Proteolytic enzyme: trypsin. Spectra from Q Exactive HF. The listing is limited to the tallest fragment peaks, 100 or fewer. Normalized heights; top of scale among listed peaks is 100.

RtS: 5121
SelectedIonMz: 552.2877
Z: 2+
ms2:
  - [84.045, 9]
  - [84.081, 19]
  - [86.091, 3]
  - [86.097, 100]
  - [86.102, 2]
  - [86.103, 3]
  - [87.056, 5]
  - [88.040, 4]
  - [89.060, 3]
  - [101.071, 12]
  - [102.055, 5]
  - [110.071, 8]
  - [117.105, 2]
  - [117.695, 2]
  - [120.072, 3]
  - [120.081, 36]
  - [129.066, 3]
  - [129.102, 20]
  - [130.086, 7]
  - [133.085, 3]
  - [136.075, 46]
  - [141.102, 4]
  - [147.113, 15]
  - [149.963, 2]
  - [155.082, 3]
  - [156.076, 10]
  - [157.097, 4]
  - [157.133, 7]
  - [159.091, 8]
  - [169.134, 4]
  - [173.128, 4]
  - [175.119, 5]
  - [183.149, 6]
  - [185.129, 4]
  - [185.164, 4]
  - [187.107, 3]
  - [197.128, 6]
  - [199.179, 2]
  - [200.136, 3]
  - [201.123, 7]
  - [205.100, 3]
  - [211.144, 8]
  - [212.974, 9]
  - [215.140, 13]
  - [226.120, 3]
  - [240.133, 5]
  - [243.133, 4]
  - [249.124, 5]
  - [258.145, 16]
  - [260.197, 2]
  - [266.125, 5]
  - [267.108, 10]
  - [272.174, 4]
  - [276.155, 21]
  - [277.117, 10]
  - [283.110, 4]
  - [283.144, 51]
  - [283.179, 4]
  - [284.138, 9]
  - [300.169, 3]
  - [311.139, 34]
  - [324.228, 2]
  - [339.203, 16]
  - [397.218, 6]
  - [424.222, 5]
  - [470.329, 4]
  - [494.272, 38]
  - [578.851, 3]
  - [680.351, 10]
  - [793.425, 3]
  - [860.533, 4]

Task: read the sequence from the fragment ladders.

Precursor neutral mass is 1102.561 Da (m/z 552.2877, charge state 2+).

y series, C-terminal residue first, counted from water plus a proton (19.018):
y1 156.076: +137.058 = H
y2 284.138: +128.062 = Q
y3 397.218: +113.080 = L/I
y4 494.272: +97.054 = P
y5 680.351: +186.079 = W
Beyond the last y ion, up to the whole peptide (MH+): 423.22 = an open gap

b series | from N-terminus | start H+ (1.007):
b2 311.139: +310.132 = a gap (could be F + Y, in either order)
b3 424.222: +113.083 = L/I

That gives (310.132 Da)LWPLQH; these steps do not settle the rest. Leu and Ile weigh the same, so both are written L.

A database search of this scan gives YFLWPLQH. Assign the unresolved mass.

310.132 = YF (calculated 310.132)
Total: 1102.560 Da calculated, 1102.561 Da from the precursor.

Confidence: very high
Assigned peaks: immonium Q-NH3 at 84.045, immonium L/I at 86.097, immonium Q at 101.071, immonium H at 110.071, immonium F at 120.081, immonium Y at 136.075, y1 at 156.076, immonium W at 159.091, int(PL-CO) at 183.149, int(PL) at 211.144, y2-H2O at 266.125, y2-NH3 at 267.108, int(LW-CO) at 272.174, a2 at 283.144, y2 at 284.138, int(LW) at 300.169, b2 at 311.139, int(PLQ) at 339.203, y3 at 397.218, b3 at 424.222, y4 at 494.272, y5 at 680.351